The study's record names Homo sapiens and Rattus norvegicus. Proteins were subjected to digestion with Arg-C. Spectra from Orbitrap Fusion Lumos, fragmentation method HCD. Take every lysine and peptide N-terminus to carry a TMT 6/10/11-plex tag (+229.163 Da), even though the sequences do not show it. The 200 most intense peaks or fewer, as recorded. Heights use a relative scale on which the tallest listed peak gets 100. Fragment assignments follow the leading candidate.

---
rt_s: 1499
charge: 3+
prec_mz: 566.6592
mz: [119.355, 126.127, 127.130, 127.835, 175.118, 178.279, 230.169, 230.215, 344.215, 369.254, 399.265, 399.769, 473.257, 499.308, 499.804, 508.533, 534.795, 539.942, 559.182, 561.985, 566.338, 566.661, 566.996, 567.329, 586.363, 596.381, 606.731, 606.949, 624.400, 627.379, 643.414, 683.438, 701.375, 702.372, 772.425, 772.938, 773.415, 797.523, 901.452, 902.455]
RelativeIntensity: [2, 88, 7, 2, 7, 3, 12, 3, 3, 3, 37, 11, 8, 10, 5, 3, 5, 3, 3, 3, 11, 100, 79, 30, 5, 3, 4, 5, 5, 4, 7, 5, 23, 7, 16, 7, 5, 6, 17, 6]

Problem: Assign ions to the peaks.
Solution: 175.118 is y1 +R, 797.523 is y5, 399.265 is y5(2+), 499.308 is y7(2+) +AE, 344.215 is b1 +N, 473.257 is b2 +E, 701.375 is b4 +ID, 901.452 is b6 +AE, 683.438 is y4-NH3, 566.661 is precursor(3+), 230.169 is whole tag, 126.127 is reporter ion, 127.130 is reporter ion, 399.769 is y5(2+)+i, 566.996 is precursor(3+)+i, 567.329 is precursor(3+)+2i, 702.372 is b4+i, 902.455 is b6+i

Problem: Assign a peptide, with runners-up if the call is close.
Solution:
1. NEIDAEPPAKR [98%]

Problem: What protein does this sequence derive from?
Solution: Ribosome biogenesis protein BRX1 homolog (BRIX1, Q8TDN6, Homo sapiens), residues 22 to 32.

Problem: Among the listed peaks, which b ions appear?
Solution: b1, b2, b4 and b6.

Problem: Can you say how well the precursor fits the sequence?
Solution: m/z (calc) = 566.6577; error = +2.6 ppm.